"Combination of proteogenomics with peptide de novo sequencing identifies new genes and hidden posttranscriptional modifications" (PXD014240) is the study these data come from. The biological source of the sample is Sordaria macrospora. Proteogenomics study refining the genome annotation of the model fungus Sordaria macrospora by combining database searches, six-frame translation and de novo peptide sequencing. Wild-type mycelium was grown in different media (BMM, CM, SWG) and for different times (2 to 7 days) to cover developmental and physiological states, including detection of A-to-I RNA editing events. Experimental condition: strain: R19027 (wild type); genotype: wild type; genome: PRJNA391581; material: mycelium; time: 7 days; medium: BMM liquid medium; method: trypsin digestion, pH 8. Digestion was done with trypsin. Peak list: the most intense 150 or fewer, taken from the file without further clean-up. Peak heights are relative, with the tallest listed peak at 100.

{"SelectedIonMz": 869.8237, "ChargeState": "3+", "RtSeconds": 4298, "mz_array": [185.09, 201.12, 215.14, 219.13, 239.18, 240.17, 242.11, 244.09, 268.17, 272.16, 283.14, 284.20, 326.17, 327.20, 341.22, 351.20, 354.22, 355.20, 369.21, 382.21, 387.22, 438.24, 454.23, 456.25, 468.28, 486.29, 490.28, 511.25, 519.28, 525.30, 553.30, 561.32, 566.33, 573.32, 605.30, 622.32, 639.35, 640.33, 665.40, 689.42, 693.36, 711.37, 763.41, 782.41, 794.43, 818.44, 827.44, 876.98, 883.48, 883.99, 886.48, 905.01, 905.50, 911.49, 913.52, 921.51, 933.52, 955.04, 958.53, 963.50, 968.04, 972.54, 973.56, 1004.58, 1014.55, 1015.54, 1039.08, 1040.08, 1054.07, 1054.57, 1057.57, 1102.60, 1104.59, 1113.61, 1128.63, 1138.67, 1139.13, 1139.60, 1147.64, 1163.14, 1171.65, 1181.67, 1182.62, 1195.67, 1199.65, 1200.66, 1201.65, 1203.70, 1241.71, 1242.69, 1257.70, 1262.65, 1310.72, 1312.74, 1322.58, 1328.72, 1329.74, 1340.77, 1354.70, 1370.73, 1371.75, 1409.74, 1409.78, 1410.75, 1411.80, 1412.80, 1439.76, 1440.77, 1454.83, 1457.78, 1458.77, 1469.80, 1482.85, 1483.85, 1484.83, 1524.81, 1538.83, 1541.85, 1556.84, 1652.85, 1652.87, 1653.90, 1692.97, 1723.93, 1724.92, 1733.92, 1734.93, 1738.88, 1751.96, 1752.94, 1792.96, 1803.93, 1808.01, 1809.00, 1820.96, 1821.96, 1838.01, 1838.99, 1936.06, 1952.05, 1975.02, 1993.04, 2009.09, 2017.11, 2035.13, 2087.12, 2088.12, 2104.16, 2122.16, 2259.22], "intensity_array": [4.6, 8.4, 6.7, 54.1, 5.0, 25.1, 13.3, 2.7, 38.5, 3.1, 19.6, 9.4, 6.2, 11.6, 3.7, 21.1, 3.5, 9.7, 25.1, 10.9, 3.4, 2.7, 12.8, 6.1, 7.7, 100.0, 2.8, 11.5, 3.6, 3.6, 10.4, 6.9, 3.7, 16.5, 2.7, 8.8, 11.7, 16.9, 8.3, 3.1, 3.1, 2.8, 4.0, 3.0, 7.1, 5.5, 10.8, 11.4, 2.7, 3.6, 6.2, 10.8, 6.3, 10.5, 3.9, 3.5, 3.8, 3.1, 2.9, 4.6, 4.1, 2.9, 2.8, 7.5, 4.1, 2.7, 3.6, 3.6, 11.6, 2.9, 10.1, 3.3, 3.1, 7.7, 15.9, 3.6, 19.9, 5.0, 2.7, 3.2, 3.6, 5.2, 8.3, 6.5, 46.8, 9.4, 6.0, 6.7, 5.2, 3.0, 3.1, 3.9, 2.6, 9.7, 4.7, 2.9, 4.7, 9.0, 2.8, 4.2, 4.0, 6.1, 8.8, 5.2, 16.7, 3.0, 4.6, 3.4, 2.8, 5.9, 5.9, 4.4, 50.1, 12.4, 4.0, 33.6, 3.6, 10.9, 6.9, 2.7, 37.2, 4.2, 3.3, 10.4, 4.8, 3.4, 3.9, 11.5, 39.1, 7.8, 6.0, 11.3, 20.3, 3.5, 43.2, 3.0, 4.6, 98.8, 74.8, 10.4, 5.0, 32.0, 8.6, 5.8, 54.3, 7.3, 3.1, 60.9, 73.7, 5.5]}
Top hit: GLLPGQVEKPALHAAPLDQVSPGITV
Estimated confidence: very high, 99%
Elemental formula: C118H195N31O35
Calculated monoisotopic mass: 2606.4432 Da
Backbone bonds with an ion: 14 of 25
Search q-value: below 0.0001
Taxon: Sordaria macrospora
Observed mass: 2606.449 Da
Residues whose order the peaks leave open: G1-L3, P4-Q6, K9-L12, P16-L17, P22-I24, T25-V26
Fragment annotation: 201.12 y2-H2O+ | 219.13 y2+ | 242.11 SPG internal | 268.17 LPG internal | 272.16 GIT internal | 283.14 PGQ internal | 284.20 b3+ | 326.17 PLD internal | 355.20 EKP internal | 369.21 PGIT internal | 382.21 PGQV internal | 454.23 PLDQ internal | 456.25 LDQV internal | 468.28 y5-H2O+ | 486.29 y5+ | 490.28 PALHA internal | 511.25 PGQVE internal | 553.30 PLDQV internal | 561.32 PALHAA internal | 566.33 b6+ | 573.32 y6+ | 639.35 PGQVEK internal | 640.33 PLDQVS internal | 665.40 b7+ | 794.43 b8+ | 1203.70 b12+ | 1340.77 b13+ | 1411.80 b14+ | 1412.80 b14+ iso1 | 1482.85 b15+ | 1483.85 b15+ iso1 | 1692.97 b17+ | 1808.01 b18+ | 1809.00 b18+ iso1 | 1936.06 b19+ | 2017.11 b20-H2O+ | 2035.13 b20+ | 2104.16 b21-H2O+ | 2122.16 b21+ | 2259.22 b23-NH3+